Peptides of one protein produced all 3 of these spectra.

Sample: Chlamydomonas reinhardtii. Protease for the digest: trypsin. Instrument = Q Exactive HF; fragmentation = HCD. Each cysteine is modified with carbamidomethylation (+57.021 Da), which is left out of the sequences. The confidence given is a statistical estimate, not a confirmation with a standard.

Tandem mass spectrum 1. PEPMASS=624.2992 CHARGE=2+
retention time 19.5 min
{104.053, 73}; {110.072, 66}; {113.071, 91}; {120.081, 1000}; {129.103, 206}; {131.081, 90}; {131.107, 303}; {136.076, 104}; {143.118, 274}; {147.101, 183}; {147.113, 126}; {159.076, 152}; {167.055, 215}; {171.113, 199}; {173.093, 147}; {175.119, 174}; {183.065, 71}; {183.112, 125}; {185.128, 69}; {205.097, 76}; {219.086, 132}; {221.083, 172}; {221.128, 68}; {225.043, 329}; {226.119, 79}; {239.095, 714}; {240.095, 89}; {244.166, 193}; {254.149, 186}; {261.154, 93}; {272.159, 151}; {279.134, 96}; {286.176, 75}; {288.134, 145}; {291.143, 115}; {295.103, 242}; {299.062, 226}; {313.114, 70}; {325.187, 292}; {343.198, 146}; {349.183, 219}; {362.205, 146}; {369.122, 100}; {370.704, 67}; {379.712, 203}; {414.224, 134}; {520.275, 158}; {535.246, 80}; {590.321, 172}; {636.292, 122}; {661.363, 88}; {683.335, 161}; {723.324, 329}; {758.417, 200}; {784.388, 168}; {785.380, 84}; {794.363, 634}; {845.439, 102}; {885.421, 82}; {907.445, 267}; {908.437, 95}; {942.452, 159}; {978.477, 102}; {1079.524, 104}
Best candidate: GTFGTTYSATNK
Conf.: high
Fragment ions:
ion	m/z
y1	147.11
y2	261.15
y3	362.21
y5	520.28
y6	683.34
y7	784.39
y8	885.42
y9	942.45
b2	159.08
y1-H2O	129.10
b3-H2O	288.13
a2	131.08
imm. F	120.08
imm. Y	136.08

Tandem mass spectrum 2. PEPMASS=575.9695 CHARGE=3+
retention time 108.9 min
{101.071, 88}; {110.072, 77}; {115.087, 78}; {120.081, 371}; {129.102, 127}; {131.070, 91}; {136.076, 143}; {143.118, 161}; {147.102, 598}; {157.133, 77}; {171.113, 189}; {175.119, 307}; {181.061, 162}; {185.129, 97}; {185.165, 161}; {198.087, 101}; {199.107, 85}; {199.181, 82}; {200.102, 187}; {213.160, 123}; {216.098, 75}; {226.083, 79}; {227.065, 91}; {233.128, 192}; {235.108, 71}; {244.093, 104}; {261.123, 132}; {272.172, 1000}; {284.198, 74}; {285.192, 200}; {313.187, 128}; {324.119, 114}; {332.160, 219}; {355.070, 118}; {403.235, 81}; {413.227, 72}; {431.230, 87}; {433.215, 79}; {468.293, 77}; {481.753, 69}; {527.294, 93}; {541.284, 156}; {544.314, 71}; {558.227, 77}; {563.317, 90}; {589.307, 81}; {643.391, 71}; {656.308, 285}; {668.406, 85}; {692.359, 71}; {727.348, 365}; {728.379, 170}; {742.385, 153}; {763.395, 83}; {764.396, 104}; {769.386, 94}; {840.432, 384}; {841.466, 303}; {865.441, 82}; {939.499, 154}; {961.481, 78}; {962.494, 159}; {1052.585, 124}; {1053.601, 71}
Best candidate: QDPYAVLVLADQTHR
Conf.: high
Fragment ions:
ion	m/z
y1	175.12
y3	413.23
y4	541.28
y5	656.31
y6	727.35
y7	840.43
y8	939.50
y9	1052.59
b2	244.09
b2-H2O	226.08
b2-NH3	227.07
b3-NH3	324.12
b7-H2O	769.39
a1	101.07
a2	216.10
internal-AVL	284.20
internal-PYA	332.16
internal-PYAV	431.23
internal-PYAVL	544.31
imm. H	110.07
imm. Y	136.08

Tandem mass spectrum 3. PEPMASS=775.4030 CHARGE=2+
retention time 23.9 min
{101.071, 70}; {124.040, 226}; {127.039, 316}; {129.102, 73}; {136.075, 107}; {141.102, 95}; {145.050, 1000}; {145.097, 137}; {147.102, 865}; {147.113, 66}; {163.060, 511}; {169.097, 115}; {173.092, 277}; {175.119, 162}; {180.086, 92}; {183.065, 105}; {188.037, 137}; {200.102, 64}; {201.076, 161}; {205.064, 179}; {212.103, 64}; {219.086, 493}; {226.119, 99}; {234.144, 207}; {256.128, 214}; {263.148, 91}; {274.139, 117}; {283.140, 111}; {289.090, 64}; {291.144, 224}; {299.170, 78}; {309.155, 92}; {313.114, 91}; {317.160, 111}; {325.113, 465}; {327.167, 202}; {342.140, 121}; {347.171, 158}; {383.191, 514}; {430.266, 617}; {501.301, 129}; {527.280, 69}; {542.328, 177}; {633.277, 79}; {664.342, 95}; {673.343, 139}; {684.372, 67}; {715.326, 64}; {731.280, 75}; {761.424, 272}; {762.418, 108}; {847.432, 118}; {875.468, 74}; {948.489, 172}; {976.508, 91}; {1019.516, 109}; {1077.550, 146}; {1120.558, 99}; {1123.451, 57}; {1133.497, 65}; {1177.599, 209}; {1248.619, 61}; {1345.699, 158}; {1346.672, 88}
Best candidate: TATAQTTNPYAPVSK
Conf.: fairly high
Fragment ions:
ion	m/z
y1	147.11
y2	234.14
y4	430.27
y5	501.30
y7	761.42
y8	875.47
y9	976.51
y10	1077.55
b2	173.09
b3	274.14
y1-H2O	129.10
b3-H2O	256.13
b4-H2O	327.17
a2	145.10
imm. Q	101.07
imm. Y	136.08

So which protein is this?
Uncharacterized protein (CHLRE_17g705000v5, A8IPQ9).

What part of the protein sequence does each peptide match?
QDPYAVLVLADQTHR (33-47), TATAQTTNPYAPVSK (136-150), GTFGTTYSATNK (180-191).

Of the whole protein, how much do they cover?
7% (42 of 613 residues).